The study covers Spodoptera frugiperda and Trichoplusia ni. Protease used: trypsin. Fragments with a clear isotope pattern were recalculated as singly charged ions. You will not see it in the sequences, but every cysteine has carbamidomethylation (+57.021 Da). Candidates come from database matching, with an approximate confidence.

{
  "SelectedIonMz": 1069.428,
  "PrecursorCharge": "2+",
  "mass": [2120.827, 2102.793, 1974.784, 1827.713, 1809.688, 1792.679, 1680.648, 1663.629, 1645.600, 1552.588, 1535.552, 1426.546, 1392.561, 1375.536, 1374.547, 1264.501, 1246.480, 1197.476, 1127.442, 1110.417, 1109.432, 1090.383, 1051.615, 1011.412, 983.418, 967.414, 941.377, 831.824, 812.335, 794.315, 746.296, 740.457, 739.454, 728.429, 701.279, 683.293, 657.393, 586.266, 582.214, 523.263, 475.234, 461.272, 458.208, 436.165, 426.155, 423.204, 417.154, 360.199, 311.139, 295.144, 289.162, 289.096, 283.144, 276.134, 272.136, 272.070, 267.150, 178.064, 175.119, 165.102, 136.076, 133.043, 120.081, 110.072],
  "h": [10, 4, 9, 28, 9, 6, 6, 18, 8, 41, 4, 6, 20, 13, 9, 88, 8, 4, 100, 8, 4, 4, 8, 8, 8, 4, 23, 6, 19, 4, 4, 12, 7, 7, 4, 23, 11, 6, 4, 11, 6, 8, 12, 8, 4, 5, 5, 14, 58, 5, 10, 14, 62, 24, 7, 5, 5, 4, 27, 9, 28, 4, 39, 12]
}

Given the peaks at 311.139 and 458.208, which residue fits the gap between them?
The gap equals 147.069 and corresponds to phenylalanine (F), which has a residue mass of 147.068.

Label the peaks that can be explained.
y1 = 175.119; y2 = 289.162; y3 = 360.199; y4 = 523.263; y5 = 683.293; y6 = 812.335; y7 = 941.377; y9 = 1127.442; y10 = 1264.501; y11 = 1392.561; y12 = 1552.588; y13 = 1680.648; y14 = 1827.713; y15 = 1974.784; b2 = 311.139; b3 = 458.208; b4 = 586.266; b5 = 746.296; b7 = 1011.412; b9 = 1197.476; y2-NH3 = 272.136; y9-H2O = 1109.432; y9-NH3 = 1110.417; y10-H2O = 1246.480; y11-H2O = 1374.547; y11-NH3 = 1375.536; y12-NH3 = 1535.552; y13-NH3 = 1663.629; y13-H2O^2+ = 831.824; a2 = 283.144; a7 = 983.418; internal-FF-CO = 267.150; internal-FQ = 276.134; internal-QC = 289.096; internal-FF = 295.144; internal-QCQ = 417.154; internal-FFQ = 423.204; internal-CQH = 426.155; internal-FQC = 436.165; imm H = 110.072; imm F = 120.081; imm C(cam) = 133.043; imm Y = 136.076

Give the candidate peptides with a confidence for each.
- YFFQCQHGEEECYANR [confident, 99%]

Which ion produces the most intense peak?
At m/z 1127.442 the ion is y9, which denotes the last 9 residues (GEEECYANR), charge 1+.

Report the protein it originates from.
Gamma-interferon-inducible lysosomal thiol reductase (LOC118275620, A0A2H1VNB4, Spodoptera frugiperda), residues 108 to 123.